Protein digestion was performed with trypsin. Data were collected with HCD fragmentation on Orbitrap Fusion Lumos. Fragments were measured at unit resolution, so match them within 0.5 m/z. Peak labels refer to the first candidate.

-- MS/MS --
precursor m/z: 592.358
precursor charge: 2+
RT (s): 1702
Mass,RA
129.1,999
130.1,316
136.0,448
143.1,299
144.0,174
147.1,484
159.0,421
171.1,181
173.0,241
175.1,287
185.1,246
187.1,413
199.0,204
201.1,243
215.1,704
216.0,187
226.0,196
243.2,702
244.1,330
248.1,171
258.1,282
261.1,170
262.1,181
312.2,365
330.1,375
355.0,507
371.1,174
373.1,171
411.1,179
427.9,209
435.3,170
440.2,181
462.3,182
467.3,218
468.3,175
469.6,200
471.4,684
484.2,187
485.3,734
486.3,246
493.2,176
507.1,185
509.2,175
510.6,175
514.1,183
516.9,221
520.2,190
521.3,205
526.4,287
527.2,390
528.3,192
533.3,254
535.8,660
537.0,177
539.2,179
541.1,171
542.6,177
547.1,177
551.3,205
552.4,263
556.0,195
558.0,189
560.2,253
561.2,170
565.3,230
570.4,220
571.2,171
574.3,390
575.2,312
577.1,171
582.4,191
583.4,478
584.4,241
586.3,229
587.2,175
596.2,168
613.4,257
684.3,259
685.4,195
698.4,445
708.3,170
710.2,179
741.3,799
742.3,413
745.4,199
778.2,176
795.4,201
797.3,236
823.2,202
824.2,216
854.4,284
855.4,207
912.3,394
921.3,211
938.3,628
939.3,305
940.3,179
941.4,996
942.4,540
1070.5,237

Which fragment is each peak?
147.1 y1
485.3 y4
613.4 y5
684.3 y6
741.3 y7
854.4 y8
427.9 y8²⁺
941.4 y9
471.4 y9²⁺
1070.5 y10
535.8 y10²⁺
243.2 b2
330.1 b3
129.1 y1-H2O
258.1 y2-NH3
467.3 y4-H2O
312.2 b3-H2O
215.1 a2
583.4 p-H2O²⁺
486.3 y4 isotope
742.3 y7 isotope
942.4 y9 isotope

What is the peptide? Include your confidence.
IESLGAKPLQK
Conf.: near certain

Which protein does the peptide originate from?
Endothelin-converting enzyme 1 (A0A913Y2U5), residues 187 to 197.